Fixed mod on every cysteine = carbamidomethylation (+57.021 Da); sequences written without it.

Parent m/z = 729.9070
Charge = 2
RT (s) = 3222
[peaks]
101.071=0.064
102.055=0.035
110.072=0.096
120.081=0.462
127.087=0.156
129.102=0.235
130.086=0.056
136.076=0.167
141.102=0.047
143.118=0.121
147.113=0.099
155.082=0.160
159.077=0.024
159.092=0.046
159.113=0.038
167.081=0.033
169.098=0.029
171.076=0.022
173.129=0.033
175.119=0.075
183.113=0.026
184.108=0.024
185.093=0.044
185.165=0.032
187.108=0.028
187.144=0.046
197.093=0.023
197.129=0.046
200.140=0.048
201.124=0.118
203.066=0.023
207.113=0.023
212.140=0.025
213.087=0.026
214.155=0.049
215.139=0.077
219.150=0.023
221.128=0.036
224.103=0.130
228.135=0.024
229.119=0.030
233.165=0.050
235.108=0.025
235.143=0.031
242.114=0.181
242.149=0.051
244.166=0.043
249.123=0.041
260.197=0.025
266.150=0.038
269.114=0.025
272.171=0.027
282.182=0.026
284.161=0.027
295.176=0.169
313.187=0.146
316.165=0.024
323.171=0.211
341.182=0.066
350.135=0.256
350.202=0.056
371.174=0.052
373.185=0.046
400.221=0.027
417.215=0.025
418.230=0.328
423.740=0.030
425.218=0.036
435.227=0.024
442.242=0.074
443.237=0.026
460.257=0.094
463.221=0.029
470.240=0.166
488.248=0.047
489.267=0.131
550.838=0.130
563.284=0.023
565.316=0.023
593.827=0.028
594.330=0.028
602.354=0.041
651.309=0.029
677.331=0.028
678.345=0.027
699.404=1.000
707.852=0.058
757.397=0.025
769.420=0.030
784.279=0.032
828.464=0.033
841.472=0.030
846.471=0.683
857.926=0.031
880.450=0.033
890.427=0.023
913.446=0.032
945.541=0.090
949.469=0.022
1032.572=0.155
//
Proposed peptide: [Carbamyl]-TKGPSVFPLAPSSK [60%]; alternatively TK[Carbamyl]GPSVFPLAPSSK [30%]
The fragments leave the site open.
Neutral mass: 1457.799 Da
Identified fragments (first sequence): [(147.113, "y1"), (418.230, "y4"), (489.267, "y5"), (602.354, "y6"), (699.404, "y7"), (350.202, "y7++"), (846.471, "y8"), (423.740, "y8++"), (945.541, "y9"), (1032.572, "y10"), (565.316, "y11++"), (593.827, "y12++"), (129.102, "y1-H2O"), (130.086, "y1-NH3"), (400.221, "y4-H2O"), (828.464, "y8-H2O"), (224.103, "int. GPS-H2O"), (242.114, "int. GPS"), (266.150, "int. PSV-H2O"), (282.182, "int. PLA"), (284.161, "int. PSV"), (341.182, "int. GPSV"), (120.081, "imm(F)"), (594.330, "y12++ iso1")]

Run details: Species sampled: Homo sapiens. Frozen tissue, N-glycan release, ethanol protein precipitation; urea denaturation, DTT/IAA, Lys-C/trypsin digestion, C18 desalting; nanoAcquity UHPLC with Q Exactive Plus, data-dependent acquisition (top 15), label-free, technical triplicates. The sample: material: lung tissue; clinical group: lung adenocarcinoma tumor; method: nanoLC-MS/MS, Q Exactive Plus, data-dependent, label-free. The data were collected using HCD fragmentation.